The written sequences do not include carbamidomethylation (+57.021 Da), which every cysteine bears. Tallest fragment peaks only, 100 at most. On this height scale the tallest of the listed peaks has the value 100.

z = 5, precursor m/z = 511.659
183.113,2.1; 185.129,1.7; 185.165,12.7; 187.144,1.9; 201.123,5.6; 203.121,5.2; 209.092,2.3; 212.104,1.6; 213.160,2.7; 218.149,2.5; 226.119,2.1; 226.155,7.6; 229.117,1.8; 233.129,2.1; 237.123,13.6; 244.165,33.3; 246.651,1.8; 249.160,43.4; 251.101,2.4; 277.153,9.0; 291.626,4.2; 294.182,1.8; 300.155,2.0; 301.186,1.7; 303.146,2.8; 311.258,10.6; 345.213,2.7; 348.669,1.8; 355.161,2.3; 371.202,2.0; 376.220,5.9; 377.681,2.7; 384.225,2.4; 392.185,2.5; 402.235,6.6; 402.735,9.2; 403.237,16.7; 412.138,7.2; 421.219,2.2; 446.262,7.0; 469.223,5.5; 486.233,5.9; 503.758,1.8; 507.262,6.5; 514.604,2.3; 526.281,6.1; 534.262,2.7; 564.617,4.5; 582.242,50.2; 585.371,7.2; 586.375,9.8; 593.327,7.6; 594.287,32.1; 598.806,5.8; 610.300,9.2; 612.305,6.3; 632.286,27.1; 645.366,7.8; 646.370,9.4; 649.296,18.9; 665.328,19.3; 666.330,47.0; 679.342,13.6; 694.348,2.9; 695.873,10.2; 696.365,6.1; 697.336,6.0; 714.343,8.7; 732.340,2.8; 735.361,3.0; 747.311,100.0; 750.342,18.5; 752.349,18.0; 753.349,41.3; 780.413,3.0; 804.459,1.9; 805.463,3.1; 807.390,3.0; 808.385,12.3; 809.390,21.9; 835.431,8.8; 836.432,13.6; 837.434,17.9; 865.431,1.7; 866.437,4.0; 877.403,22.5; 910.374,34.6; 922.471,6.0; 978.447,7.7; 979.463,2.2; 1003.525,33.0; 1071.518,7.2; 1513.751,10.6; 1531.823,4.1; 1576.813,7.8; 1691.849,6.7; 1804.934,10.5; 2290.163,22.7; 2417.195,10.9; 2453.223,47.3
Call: TYRVDDIDWNKRPNSTFTTPK (confident, 99%)
Formula: C113H172N32O36
Theoretical neutral mass: 2553.2612 Da
Share of listed intensity explained: 23%
Backbone bonds with an ion: 11 of 20
Observed mass: 2553.259 Da
Fragment matches:
2453.223: y_20
244.165: y_2
2290.163: y_19
750.342: b_6
837.434: y_14-18^2
237.123: a_2
1804.934: y_15
695.873: y_12^2
1576.813: y_13
978.447: b_8
226.155: y_2-18
593.327: y_5
446.262: y_4
1691.849: y_14
526.281: y_13^3
486.233: int RVDD
564.617: y_14^3
780.413: y_13-17^2
732.340: b_6-18
345.213: y_3
421.219: b_3
300.155: int TTP
371.202: int RVD

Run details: Sample source (organism): Nematostella vectensis. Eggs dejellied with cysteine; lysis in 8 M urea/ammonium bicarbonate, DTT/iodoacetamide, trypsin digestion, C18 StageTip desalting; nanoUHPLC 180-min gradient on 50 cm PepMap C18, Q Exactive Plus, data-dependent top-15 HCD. The digestion used trypsin. Processing: isotope clusters collapsed and converted to charge 1; other peaks left as measured.